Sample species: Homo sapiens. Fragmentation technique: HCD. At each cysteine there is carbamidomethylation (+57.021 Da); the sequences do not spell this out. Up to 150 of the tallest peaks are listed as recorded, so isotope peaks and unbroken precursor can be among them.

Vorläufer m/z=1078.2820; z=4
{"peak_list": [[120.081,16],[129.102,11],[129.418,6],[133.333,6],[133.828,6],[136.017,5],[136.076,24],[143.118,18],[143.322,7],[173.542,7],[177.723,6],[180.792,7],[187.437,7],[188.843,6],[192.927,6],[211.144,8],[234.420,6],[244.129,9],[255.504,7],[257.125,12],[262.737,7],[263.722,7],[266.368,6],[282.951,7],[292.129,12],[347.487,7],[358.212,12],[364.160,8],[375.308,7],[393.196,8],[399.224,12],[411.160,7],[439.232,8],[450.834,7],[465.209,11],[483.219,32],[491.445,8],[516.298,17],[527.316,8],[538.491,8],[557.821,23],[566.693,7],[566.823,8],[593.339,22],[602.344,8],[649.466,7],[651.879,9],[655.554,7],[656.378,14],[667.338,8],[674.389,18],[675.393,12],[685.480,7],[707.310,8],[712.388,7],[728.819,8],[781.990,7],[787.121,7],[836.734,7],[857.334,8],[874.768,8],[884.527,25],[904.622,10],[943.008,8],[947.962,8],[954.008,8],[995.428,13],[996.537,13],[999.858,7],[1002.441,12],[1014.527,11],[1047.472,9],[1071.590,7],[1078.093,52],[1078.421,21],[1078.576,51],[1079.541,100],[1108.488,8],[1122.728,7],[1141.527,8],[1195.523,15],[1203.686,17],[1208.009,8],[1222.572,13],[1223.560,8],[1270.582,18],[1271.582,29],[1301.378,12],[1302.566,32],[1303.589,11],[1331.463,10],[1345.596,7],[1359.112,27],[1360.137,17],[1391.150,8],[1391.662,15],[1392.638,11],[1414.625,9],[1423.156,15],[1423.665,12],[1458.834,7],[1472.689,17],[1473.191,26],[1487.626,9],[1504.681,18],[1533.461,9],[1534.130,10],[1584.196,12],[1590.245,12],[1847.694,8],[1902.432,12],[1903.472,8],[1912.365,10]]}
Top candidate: GLLDKFPLFTAVYQICYESRPVQEM(ox)LSCLQSHPEHT [90%]
Elemental formula: C192H293N49O58S3
Error: +7.9 ppm
Protein's organism: Homo sapiens
Observed mass: 4309.099 Da
Fragment ions: [(120.081, "F immonium"), (136.076, "Y immonium"), (143.118, "a2"), (257.125, "y2"), (358.212, "internal FPL"), (364.160, "internal HPE"), (399.224, "b4"), (465.209, "y4-H2O"), (483.219, "y4"), (516.298, "b9++"), (527.316, "b5"), (557.821, "b10-H2O++"), (566.823, "b10++"), (593.339, "b11-H2O++"), (602.344, "b11++"), (651.879, "b12++"), (656.378, "b6-H2O"), (674.389, "b6"), (675.393, "b6 M+1"), (707.310, "y6"), (884.527, "b8"), (1108.488, "y9"), (1195.523, "y10"), (1203.686, "b11"), (1222.572, "y20++"), (1302.566, "y21++"), (1359.112, "y22++"), (1391.150, "y23-CH4SO++"), (1391.662, "y23-CH4SO++ M+1"), (1414.625, "y23-NH3++"), (1423.156, "y23++"), (1423.665, "y23++ M+1"), (1504.681, "y24++")]